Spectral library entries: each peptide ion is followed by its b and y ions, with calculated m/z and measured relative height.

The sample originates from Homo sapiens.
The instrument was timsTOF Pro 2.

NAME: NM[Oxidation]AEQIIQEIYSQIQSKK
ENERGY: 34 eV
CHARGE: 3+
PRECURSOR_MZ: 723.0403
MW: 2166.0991
#mz Height assignment
262.0856 40 b2
333.1227 37 b3
362.2398 44 y3
462.1653 4 b4
490.2984 31 y4
547.8138 53 y9(2+)
590.2239 16 b5
603.3824 21 y5
612.3351 27 y10(2+)
676.3644 48 y11(2+)
703.3079 42 b6
731.4410 17 y6
732.9065 71 y12(2+)
789.4485 44 y13(2+)
816.3920 24 b7
818.4730 23 y7
853.4778 26 y14(2+)
917.9991 100 y15(2+)
944.4506 52 b8
953.5176 80 y16(2+)
981.5364 51 y8
1027.0354 15 y17(2+)
1073.4932 13 b9
1094.6205 15 y9
1223.6631 14 y10
1351.7216 35 y11

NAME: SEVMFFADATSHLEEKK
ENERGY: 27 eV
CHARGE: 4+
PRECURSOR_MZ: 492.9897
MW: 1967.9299
#mz Height assignment
275.2078 95 y2
316.1503 100 b3
447.1908 62 b4
521.7800 50 y9(2+)
533.2930 49 y4
579.2935 93 y10(2+)
594.2592 66 b5
614.8120 96 y11(2+)
646.3770 64 y5
761.8804 39 y13(2+)
870.4680 48 y7
971.5156 32 y8
1157.5797 79 y10

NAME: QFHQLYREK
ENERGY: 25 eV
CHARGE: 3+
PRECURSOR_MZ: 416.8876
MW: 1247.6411
#mz Height assignment
276.1554 45 y2
413.1932 29 b3
432.2565 29 y3
487.2643 67 y7(2+)
551.7751 22 b8(2+)
560.7985 30 y8(2+)
595.3198 100 y4
708.4039 72 y5
836.4625 38 y6
973.5214 4 y7

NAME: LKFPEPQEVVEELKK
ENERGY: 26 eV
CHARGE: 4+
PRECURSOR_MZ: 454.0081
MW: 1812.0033
#mz Height assignment
517.3344 83 y4
534.7899 18 b9(2+)
551.3112 100 y9(2+)
615.3501 74 b5
745.4454 49 y6
840.4614 42 b7
973.5565 40 y8
1101.6150 47 y9

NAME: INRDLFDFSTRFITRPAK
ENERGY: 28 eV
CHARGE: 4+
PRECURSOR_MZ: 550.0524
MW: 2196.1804
#mz Height assignment
380.2110 17 b6(2+)
437.7245 27 b7(2+)
499.2623 53 b4
545.3300 29 y9(2+)
554.7747 12 b9(2+)
572.3515 10 y5
588.8460 75 y10(2+)
605.2986 8 b10(2+)
612.3464 100 b5
662.3802 87 y11(2+)
683.3491 20 b11(2+)
685.4355 19 y6
719.8937 57 y12(2+)
759.4148 5 b6
793.4279 22 y13(2+)
832.5040 12 y7
874.4418 26 b7
1021.5101 4 b8

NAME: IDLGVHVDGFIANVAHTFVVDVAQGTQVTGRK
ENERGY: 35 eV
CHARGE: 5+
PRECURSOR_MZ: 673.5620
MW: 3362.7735
#mz Height assignment
360.2354 38 y3
423.7432 54 y8(2+)
461.2831 100 y4
487.7725 33 y9(2+)
523.2911 90 y10(2+)
560.3515 24 y5
572.8253 50 y11(2+)
583.8138 36 b11(2+)
630.3387 42 y12(2+)
635.3511 30 b6
676.3539 28 b13(2+)
688.4100 49 y6
734.4196 21 b7
789.4577 16 y7
802.9414 28 y15(2+)
846.4792 66 y8
849.4465 16 b8
853.4652 40 y16(2+)
880.4600 30 b17(2+)
906.4680 16 b9
921.9947 54 y17(2+)
957.5132 34 y18(2+)
974.5378 4 y9
1003.5283 27 b19(2+)
1007.0474 54 y19(2+)
1045.5748 26 y10
1053.5364 57 b10
1064.0688 14 y20(2+)
1110.5760 53 b21(2+)
1144.6433 33 y11
1156.1295 32 y22(2+)
1259.6703 8 y12
1315.6879 27 y25(2+)
1365.2222 24 y26(2+)
1457.8071 35 y14
1604.8755 15 y15

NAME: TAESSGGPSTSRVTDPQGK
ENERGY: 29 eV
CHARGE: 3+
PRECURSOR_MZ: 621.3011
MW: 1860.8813
#mz Height assignment
204.1343 37 y2
302.1347 26 b3
332.1928 23 y3
389.1667 31 b4
429.2456 86 y4
476.1987 21 b5
544.2726 22 y5
588.3044 29 y11(2+)
609.2915 34 b13(2+)
636.8307 19 y12(2+)
665.3415 23 y13(2+)
693.8522 28 y14(2+)
737.3682 31 y15(2+)
744.3887 20 y7
780.8843 50 y16(2+)
845.4056 100 y17(2+)
875.3741 21 b10
880.9241 15 y18(2+)

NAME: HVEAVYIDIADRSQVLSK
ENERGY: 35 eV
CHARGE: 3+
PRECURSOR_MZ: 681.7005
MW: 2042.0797
#mz Height assignment
234.1448 61 y2
237.1346 49 b2
347.2289 54 y3
366.1772 13 b3
409.2481 50 y7(2+)
437.2143 41 b4
446.2973 45 y4
502.2802 37 y9(2+)
536.2827 42 b5
558.8222 60 y10(2+)
574.3559 67 y5
616.3357 49 y11(2+)
661.3879 28 y6
672.8777 44 y12(2+)
691.8568 38 b12(2+)
699.3461 43 b6
754.4094 55 y13(2+)
799.4021 56 b14(2+)
803.9436 51 y14(2+)
812.4301 59 b7
817.4890 57 y7
839.4622 41 y15(2+)
848.9363 45 b15(2+)
903.9835 67 y16(2+)
905.4783 41 b16(2+)
927.4570 37 b8
932.5160 33 y8
948.9943 66 b17(2+)
953.5176 100 y17(2+)
1003.5531 43 y9
1040.5411 7 b9
1111.5782 16 b10
1116.6372 32 y10
1231.6641 27 y11
1344.7482 37 y12

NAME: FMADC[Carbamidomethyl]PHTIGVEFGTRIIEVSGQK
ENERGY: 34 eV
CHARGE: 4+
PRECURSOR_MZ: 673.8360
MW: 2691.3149
#mz Height assignment
419.2249 81 y4
647.3359 100 y6
810.4412 83 y15(2+)
866.9832 85 y16(2+)
917.5071 86 y17(2+)
1334.7427 43 y12
1463.7853 56 y13

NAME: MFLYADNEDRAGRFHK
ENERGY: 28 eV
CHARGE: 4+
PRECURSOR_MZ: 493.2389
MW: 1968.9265
#mz Height assignment
279.1162 39 b2
436.2541 74 y7(2+)
493.7676 37 y8(2+)
558.2889 41 y9(2+)
615.3104 56 y10(2+)
672.8238 41 y11(2+)
708.3423 87 y12(2+)
715.3998 29 y6
789.8740 100 y13(2+)
846.4161 38 y14(2+)

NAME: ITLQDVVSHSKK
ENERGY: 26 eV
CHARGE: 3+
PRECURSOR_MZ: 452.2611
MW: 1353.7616
#mz Height assignment
215.1390 65 b2
362.2398 34 y3
450.2509 62 y8(2+)
456.2816 45 b4
497.2718 74 b9(2+)
499.2987 40 y4
514.2802 47 y9(2+)
570.8222 100 y10(2+)
571.3086 53 b5
586.3307 42 y5
621.3461 37 y11(2+)
670.3770 49 b6
685.3992 33 y6
784.4676 46 y7
899.4945 19 y8
1027.5531 41 y9